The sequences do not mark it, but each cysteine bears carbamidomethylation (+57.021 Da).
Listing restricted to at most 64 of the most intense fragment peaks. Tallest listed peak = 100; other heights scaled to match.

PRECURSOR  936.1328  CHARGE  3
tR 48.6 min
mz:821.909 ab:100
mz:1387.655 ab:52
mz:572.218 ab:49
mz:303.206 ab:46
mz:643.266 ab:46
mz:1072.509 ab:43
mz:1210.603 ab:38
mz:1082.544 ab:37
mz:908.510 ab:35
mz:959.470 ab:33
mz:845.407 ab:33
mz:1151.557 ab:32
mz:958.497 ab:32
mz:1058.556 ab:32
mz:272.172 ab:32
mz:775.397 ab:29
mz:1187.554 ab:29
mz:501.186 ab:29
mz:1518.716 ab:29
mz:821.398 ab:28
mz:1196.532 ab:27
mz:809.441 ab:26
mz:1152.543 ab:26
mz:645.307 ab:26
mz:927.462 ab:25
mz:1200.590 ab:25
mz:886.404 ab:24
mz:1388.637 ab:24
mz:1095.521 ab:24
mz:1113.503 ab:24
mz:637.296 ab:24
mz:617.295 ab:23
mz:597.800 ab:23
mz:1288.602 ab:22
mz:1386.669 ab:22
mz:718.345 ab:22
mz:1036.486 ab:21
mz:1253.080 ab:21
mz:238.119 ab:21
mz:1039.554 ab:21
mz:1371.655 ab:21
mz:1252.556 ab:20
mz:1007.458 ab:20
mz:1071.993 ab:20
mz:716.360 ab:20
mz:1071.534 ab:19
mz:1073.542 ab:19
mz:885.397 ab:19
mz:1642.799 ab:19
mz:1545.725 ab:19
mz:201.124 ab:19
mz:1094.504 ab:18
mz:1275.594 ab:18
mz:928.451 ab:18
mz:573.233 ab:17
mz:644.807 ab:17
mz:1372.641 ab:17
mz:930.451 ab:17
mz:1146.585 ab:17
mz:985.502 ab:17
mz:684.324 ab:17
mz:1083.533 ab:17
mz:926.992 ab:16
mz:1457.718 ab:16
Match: LVRPEVDVMCTAFHDNEETFLK[Formyl]K - very weak, 20% / LVRPEVDVMCTAFHDNEETFLKK[Formyl] - very weak, 15%
Too few site-determining ions to place the modification firmly.
What each peak is, taking the likeliest candidate: y2 303.206; y9 1151.557; y10 1288.602; y10 2+ 644.807; y11 2+ 718.345; b7 809.441; b8 908.510; b9 1039.554; b12 1371.655; b13 1518.716; b17 2+ 1007.458; b18 2+ 1071.993; b21 2+ 1252.556; b19-H2O 2+ 1113.503; p-NH3 3+ 930.451; y10 2+ M+1 645.307

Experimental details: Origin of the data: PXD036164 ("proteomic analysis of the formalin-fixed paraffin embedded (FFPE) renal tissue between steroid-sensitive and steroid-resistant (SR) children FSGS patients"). Sample source (organism): Homo sapiens. Sample details: material: kidney biopsy, formalin-fixed paraffin-embedded; clinical group: focal segmental glomerulosclerosis (children). The protease here was trypsin. Fragmentation: HCD; instrument: Q Exactive HF.